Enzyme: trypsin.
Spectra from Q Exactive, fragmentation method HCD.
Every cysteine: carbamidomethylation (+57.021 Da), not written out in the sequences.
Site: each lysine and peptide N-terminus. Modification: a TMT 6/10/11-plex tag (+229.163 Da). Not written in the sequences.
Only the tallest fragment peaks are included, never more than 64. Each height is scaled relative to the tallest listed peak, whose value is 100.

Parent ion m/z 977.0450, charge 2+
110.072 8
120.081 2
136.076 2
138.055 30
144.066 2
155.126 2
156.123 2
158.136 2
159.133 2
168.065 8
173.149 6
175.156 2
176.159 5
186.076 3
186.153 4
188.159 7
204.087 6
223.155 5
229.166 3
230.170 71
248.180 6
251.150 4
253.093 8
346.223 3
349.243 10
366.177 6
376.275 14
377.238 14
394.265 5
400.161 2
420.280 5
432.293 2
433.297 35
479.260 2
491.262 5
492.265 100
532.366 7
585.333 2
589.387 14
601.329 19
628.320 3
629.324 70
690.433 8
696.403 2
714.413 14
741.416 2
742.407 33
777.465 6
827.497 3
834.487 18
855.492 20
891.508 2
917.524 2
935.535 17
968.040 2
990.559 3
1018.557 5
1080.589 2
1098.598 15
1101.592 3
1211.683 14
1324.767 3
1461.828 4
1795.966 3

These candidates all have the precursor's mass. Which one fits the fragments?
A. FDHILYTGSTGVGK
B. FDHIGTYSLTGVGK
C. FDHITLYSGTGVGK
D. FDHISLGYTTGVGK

Pick A, FDHILYTGSTGVGK.

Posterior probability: 99%
Peak assignments: {"492.265": "b2", "230.170": "tag ion", "629.324": "b3", "433.297": "y2", "742.407": "b4", "855.492": "b5", "601.329": "a3", "834.487": "y7", "935.535": "y8", "1098.598": "y9", "377.238": "b1", "1211.683": "y10", "376.275": "y1", "714.413": "a4", "589.387": "y4", "349.243": "a1", "690.433": "y5", "253.093": "int(DH)", "110.072": "imm H", "532.366": "y3", "777.465": "y6", "366.177": "int(DHI)", "1018.557": "b6", "223.155": "int(HI-28)", "1461.828": "y12", "251.150": "int(HI)", "827.497": "a5", "1324.767": "y11", "990.559": "a6", "1101.592": "b7-18", "136.076": "imm Y", "968.040": "parent-18^2", "917.524": "y8-18", "120.081": "imm F", "479.260": "int(DHIL)", "1080.589": "y9-18"}